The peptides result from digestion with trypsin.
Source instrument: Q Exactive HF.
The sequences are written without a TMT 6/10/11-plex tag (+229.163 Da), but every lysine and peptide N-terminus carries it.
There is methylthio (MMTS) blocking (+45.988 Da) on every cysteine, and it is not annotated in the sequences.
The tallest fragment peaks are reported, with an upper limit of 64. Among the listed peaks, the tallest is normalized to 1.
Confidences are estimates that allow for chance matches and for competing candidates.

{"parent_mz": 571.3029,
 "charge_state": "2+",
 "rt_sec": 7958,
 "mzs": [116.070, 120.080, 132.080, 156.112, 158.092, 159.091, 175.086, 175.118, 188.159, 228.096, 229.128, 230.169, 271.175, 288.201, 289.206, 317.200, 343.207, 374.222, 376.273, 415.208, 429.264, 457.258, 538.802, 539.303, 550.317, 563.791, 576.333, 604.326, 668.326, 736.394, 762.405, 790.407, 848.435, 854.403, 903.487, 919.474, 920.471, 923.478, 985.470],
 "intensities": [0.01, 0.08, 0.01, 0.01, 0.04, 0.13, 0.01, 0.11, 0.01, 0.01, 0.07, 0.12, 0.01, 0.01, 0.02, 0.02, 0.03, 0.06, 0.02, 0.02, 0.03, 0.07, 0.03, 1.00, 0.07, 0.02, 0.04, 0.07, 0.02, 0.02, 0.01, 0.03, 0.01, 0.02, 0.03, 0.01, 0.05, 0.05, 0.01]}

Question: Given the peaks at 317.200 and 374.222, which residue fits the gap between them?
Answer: The gap amounts to 57.022; the matching residue is glycine (G) at residue mass 57.021.

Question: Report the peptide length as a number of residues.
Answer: A total of 7 residues.

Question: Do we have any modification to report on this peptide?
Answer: Yes. Reportable: oxidation on M3.

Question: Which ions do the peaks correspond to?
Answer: 539.303: p-64(2+), 159.091: imm. W, 230.169: cleaved tag, 175.118: y1, 120.080: imm. F, 457.258: y3-17, 604.326: y4-17, 374.222: b2, 158.092: y1-17, 790.407: b5-64, 903.487: b6-64, 668.326: b4, 289.206: a1, 317.200: b1, 854.403: b5, 288.201: y2, 271.175: y2-17

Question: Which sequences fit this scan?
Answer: SGM(+15.99)FWLR, high, 99%

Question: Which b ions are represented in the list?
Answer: b1, b2, b4 and b5.